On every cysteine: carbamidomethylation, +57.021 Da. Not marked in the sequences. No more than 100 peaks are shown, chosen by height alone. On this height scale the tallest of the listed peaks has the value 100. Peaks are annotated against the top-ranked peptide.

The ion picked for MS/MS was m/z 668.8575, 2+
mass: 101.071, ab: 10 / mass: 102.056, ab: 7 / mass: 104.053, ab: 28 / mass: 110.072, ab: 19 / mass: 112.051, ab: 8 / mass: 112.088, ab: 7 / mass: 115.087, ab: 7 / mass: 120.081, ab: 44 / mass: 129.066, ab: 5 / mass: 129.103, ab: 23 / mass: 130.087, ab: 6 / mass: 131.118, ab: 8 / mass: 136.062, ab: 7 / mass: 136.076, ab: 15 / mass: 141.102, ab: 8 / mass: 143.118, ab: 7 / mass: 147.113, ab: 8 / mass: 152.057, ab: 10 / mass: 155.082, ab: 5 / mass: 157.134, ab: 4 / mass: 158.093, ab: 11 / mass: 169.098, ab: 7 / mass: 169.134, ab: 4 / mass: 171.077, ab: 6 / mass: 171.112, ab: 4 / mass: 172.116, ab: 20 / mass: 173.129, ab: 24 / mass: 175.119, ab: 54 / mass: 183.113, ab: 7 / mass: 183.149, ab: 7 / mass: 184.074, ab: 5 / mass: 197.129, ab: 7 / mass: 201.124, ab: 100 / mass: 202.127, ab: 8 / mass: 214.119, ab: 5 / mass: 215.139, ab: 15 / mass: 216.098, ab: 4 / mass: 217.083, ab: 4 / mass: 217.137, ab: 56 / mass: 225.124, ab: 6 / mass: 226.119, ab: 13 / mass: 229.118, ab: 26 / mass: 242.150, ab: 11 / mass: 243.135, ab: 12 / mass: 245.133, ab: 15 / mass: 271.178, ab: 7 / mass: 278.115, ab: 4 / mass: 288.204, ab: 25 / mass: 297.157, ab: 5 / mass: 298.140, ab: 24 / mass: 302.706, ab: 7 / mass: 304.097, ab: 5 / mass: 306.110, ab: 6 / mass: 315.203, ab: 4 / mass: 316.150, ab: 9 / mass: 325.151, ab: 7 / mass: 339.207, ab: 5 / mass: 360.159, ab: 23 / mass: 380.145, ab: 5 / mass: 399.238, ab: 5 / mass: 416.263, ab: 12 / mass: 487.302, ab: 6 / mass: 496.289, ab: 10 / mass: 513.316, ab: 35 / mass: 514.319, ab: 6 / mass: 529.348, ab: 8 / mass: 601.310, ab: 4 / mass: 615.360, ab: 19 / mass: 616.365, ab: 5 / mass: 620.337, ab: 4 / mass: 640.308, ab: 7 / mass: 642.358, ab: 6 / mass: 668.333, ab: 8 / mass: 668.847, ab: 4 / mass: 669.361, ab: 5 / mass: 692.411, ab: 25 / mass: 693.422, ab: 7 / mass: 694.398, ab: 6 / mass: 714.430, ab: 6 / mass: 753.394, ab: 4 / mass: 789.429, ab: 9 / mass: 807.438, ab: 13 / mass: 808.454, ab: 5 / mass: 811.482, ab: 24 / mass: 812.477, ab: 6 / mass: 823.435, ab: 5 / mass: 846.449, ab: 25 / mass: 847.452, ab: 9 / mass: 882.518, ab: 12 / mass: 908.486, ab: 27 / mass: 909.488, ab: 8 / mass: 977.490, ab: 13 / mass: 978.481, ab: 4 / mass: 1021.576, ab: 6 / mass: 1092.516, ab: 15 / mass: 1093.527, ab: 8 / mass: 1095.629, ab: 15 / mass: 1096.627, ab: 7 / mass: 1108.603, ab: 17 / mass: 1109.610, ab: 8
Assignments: y1 at 175.12; y2 at 288.20; y3 at 416.26; y4 at 529.35; y5 at 692.41; y6 at 807.44; y7 at 908.49; y8 at 1021.58; y9 at 1108.60; b2 at 229.12; b3 at 316.15; y1-NH3 at 158.09; y2-NH3 at 271.18; y3-NH3 at 399.24; y6-H2O at 789.43; b3-H2O at 298.14; a2 at 201.12; internal-TDY at 380.15; Imm-Q at 101.07; Imm-R-NH3 at 112.09; Imm-Y at 136.08; a2 13C at 202.13; y7 13C at 909.49; y9 13C at 1109.61
Peptide call: DISLTDYIQIR
Probability: 99%
PTMs: none
Theoretical neutral mass: 1335.7034 Da
Precursor mass error: -2.2 ppm
Bond coverage: 9 of 10
Source protein: Small ribosomal subunit protein uS7 (rps-5, Q7RVI1)
Protein positions: 43-53
Protein's organism: Neurospora crassa
Order not shown by the fragments: D1-I2

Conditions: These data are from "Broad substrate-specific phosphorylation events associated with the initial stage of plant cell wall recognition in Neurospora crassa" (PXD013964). The sample originates from Neurospora crassa. Recorded for this sample: strain: FGSC 2489; genotype: wild type; medium: Vogel's salts, pre-grown on 2% sucrose; treatment: D-xylose; dose: 2 mM; time: 2 minute; extract: IMAC phosphopeptide enrichment. Proteolysis was carried out with trypsin. Data acquired on Q Exactive.